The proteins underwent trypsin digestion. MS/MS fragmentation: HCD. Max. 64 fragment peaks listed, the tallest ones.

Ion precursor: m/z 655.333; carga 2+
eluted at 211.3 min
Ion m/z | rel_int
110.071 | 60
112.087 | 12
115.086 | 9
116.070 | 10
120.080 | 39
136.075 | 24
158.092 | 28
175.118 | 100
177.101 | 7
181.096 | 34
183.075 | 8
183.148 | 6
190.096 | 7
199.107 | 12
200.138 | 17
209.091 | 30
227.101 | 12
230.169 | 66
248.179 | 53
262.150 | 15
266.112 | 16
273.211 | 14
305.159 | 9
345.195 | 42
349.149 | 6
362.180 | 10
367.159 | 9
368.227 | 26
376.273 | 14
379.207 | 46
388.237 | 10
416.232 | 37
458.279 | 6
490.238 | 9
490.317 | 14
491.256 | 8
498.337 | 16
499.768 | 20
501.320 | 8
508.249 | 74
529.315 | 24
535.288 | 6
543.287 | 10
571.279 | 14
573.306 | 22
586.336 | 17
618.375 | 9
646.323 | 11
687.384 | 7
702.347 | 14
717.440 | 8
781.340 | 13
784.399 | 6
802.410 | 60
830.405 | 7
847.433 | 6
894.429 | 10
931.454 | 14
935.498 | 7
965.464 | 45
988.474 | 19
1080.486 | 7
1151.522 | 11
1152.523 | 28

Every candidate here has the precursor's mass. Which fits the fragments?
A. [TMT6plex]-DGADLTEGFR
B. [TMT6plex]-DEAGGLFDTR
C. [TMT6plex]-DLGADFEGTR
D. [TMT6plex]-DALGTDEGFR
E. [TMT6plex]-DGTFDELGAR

The answer is [TMT6plex]-DALGTDEGFR, option D. Per candidate, the matched b and y ions number 9 for A, 3 for B, 6 for C, 14 for D and 3 for E.

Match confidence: 0.99
Peaks accounted for: 112.087 (imm R-NH3) | 120.080 (imm F) | 158.092 (y1-NH3) | 175.118 (y1) | 230.169 (cleaved tag) | 305.159 (y2-NH3) | 345.195 (b1) | 362.180 (y3-NH3) | 379.207 (y3) | 388.237 (a2) | 416.232 (b2) | 490.238 (y4-H2O) | 501.320 (a3) | 508.249 (y4) | 529.315 (b3) | 586.336 (b4) | 646.323 (precursor-H2O^2) | 687.384 (b5) | 781.340 (y7) | 784.399 (b6-H2O) | 802.410 (b6) | 894.429 (y8) | 931.454 (b7) | 965.464 (y9) | 988.474 (b8)